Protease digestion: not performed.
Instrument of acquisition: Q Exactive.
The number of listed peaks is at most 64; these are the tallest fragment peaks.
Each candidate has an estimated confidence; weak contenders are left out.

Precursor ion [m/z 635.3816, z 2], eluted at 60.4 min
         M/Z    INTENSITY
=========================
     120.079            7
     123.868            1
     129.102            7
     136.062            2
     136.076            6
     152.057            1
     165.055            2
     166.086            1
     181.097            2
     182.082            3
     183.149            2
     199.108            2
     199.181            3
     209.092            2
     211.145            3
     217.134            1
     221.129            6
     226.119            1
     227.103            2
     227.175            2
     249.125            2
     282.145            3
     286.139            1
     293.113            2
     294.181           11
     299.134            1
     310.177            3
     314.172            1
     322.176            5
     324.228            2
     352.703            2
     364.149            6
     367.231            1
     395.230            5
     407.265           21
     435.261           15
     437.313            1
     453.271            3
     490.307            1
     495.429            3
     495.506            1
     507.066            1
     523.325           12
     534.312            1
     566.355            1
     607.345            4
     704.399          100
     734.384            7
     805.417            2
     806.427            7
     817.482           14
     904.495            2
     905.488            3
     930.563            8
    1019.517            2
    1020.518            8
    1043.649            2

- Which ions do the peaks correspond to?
  Y immonium 136.076 | y1+ 182.082 | internal-PI-CO 183.149 | a2+ 199.108 | internal-IL-CO 199.181 | b2-H2O+ 209.092 | internal-PI 211.145 | b2+ 227.103 | internal-IL 227.175 | internal-PPS 282.145 | y2+ 310.177 | b3-H2O+ 322.176 | internal-PIL 324.228 | y6++ 352.703 | internal-LPPS 395.230 | b4-H2O+ 435.261 | internal-PILL 437.313 | b4+ 453.271 | internal-PPSIK 523.325 | b5+ 566.355 | y5+ 607.345 | y6+ 704.399 | y7+ 817.482 | y8+ 930.563 | y9+ 1043.649

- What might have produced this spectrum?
  - EPILLPPSIKY: confident

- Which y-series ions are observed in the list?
  y1, y2, y5, y6, y7, y8 and y9.

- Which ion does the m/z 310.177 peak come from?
  m/z 310.177 = y2+; the last 2 residues (KY), charge 1+.

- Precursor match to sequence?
  Using the theoretical m/z of 635.3763, one obtains an error of +8.4 ppm.

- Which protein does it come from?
  Protein phosphatase Mn(2+)-dependent 1K (PPM1K, Q8N3J5), residues 73 to 83.